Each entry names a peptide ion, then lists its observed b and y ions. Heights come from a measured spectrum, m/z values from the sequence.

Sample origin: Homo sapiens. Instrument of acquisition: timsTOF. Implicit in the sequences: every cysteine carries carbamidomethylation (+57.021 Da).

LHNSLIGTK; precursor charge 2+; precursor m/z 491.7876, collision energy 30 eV
248.160 <11> "y2"
251.150 <51> "b2"
305.182 <66> "y3"
365.193 <10> "b3"
418.266 <29> "y4"
452.225 <37> "b4"
531.350 <17> "y5"
565.309 <39> "b5"
618.382 <38> "y6"
678.393 <27> "b6"
732.425 <100> "y7"
735.415 <14> "b7"
836.462 <12> "b8"
869.484 <12> "y8"

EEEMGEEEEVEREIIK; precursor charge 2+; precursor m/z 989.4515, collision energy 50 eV
388.135 <100> "b3"
576.197 <65> "b5"
658.425 <84> "y5"
787.467 <89> "y6"
1144.621 <27> "y9"

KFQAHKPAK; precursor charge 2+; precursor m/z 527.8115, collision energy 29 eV
276.171 <58> "b2"
315.203 <89> "y3"
404.229 <48> "b3"
443.298 <100> "y4"
580.357 <67> "y5"
612.325 <81> "b5"
651.394 <73> "y6"
740.420 <42> "b6"
779.452 <70> "y7"
908.510 <76> "b8"
926.521 <10> "y8"

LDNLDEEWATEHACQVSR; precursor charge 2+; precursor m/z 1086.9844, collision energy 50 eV
456.245 <74> "b4"
649.309 <100> "y5"
700.315 <89> "b6"
720.346 <58> "y6"
829.357 <71> "b7"
857.405 <80> "y7"
986.447 <44> "y8"
1086.474 <41> "b9"
1087.495 <67> "y9"
1158.532 <75> "y10"
1453.623 <28> "b12"

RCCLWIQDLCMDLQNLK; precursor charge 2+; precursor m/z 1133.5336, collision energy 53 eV
502.298 <100> "y4"
615.382 <70> "y5"
776.333 <66> "b5"
861.450 <64> "y7"
889.417 <92> "b6"
1017.476 <69> "b7"
1132.503 <45> "b8"
1134.565 <91> "y9"
1245.587 <47> "b9"
1536.658 <30> "b11"

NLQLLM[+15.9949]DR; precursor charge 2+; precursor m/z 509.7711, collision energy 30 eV
356.193 <56> "b3"
437.181 <64> "y3"
550.265 <67> "y4"
582.361 <15> "b5"
663.349 <38> "y5"
791.408 <100> "y6"
844.423 <33> "b7"
904.492 <6> "y7"

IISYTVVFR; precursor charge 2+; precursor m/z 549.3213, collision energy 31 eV
322.187 <31> "y2"
421.256 <33> "y3"
520.324 <49> "y4"
621.372 <23> "y5"
677.387 <19> "b6"
784.435 <96> "y6"
871.467 <100> "y7"
984.551 <24> "y8"